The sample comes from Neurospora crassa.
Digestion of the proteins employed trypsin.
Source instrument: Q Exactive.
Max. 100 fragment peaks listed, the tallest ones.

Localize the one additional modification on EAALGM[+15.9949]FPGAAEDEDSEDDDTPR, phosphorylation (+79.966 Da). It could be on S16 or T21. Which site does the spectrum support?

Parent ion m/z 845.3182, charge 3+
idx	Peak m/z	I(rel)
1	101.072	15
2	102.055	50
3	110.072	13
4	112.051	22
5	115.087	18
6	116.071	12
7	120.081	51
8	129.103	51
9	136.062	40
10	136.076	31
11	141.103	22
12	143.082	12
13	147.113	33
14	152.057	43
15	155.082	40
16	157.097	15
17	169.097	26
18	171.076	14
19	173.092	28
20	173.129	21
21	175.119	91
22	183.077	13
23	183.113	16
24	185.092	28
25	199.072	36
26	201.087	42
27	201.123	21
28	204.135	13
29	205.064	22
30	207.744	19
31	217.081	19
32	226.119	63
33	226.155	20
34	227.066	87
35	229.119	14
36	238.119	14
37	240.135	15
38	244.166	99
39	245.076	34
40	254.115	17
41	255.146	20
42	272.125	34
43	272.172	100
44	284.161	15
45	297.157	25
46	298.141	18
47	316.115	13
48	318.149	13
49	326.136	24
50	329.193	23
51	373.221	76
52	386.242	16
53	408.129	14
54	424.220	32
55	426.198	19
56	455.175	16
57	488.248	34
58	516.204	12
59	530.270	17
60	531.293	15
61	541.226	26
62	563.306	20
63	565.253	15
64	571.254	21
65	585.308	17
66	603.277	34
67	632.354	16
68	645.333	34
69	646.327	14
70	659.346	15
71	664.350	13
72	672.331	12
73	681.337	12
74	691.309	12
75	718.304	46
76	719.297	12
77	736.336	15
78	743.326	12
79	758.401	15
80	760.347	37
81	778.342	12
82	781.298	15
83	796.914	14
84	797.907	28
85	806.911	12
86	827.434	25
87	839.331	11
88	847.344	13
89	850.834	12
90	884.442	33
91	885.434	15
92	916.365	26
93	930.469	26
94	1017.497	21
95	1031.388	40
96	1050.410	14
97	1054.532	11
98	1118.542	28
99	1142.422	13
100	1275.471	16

Assigned site S16: EAALGM[+15.9949]FPGAAEDEDS[+79.9663]EDDDTPR. The observation of y3 at 373.221, y5 at 603.277 and y6 at 718.304 is consistent with S16 and inconsistent with T21.

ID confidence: highly likely
Interpreted peaks: 175.119 -> y1 | 272.172 -> y2 | 373.221 -> y3 | 488.248 -> y4 | 603.277 -> y5 | 718.304 -> y6 | 847.344 -> y7 | 201.087 -> b2 | 272.125 -> b3 | 736.336 -> b7 | 255.146 -> y2-17 | 916.365 -> y8-98 | 1031.388 -> y9-98 | 516.204 -> y9-98^2+ | 1275.471 -> y11-98 | 850.834 -> y16-98^2+ | 183.077 -> b2-18 | 254.115 -> b3-18 | 424.220 -> b5-18 | 571.254 -> b6-18 | 102.055 -> a1 | 173.092 -> a2 | 839.331 -> p-18^3+ | 226.119 -> int PGA | 297.157 -> int PGAA | 316.115 -> int AED | 318.149 -> int LGM[+15.9949] | 426.198 -> int PGAAE | 541.226 -> int PGAAED | 120.081 -> F immonium